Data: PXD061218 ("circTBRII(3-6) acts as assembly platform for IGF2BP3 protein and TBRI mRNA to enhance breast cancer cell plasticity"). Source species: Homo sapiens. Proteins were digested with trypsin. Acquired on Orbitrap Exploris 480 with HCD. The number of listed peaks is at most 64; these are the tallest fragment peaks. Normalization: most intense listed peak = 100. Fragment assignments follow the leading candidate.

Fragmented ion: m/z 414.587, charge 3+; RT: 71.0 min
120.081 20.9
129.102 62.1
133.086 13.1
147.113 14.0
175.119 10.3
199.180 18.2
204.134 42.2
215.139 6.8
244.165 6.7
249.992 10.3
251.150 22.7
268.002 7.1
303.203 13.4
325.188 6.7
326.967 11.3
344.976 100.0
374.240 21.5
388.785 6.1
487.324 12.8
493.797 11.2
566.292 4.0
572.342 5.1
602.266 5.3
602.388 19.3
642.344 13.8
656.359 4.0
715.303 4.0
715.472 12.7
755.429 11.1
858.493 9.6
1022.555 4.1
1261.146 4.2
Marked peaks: 129.102 [a2], 147.113 [y1], 204.134 [y2], 244.165 [y5 2+], 303.203 [y3], 374.240 [y4], 487.324 [y5], 493.797 [y9 2+], 642.344 [b6], 755.429 [b7], 858.493 [y8]
Assignment: VGVKEELLAVGK
Probability correct: 0.99
Modifications: none
Theoretical neutral mass: 1240.7391 Da
Backbone bonds with an ion: 8 of 11
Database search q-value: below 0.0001
Protein match: Proliferation marker protein Ki-67 (MKI67, P46013)
Neutral mass: 1240.739 Da